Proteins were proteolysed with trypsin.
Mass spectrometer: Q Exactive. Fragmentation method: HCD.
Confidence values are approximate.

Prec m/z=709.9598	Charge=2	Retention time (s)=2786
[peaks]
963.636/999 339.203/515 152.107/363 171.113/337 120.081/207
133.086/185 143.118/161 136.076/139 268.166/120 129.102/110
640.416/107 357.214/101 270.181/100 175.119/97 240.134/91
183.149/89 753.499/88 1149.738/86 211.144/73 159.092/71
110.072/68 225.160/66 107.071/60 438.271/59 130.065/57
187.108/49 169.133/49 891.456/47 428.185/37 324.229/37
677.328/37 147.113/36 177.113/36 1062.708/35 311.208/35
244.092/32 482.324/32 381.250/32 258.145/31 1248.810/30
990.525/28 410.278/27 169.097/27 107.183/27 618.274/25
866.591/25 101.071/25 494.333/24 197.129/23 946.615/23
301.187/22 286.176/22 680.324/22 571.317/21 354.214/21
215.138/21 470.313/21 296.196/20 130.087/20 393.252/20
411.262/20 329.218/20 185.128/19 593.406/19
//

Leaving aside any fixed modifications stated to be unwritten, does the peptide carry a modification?
Yes, modified as follows: crotonylation on K12.

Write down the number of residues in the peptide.
13 residues in total.

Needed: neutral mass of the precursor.
Using (m/z − 1.00728) × 2, the mass is 1417.905 Da.

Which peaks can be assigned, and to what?
175.119,y1
470.313,y3
640.416,y5
753.499,y6
866.591,y7
963.636,y8
482.324,y8++
1062.708,y9
1149.738,y10
1248.810,y11
171.113,b2
270.181,b3
357.214,b4
354.214,y2-NH3
946.615,y8-NH3
339.203,b4-H2O
438.271,b5-H2O
143.118,a2
329.218,a4
169.097,int VS-H2O
169.133,int VP-CO
183.149,int PI-CO
187.108,int VS
197.129,int VP
211.144,int PI
268.166,int VVS-H2O
286.176,int VVS
296.196,int VK(cr)
324.229,int PII
381.250,int PIIG
494.333,int PIIGI
593.406,int PIIGIV

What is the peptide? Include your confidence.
{"AVVSVPIIGIVK(cr)R": 0.99}

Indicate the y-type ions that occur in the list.
y1, y3, y5, y6, y7, y8, y9, y10 and y11.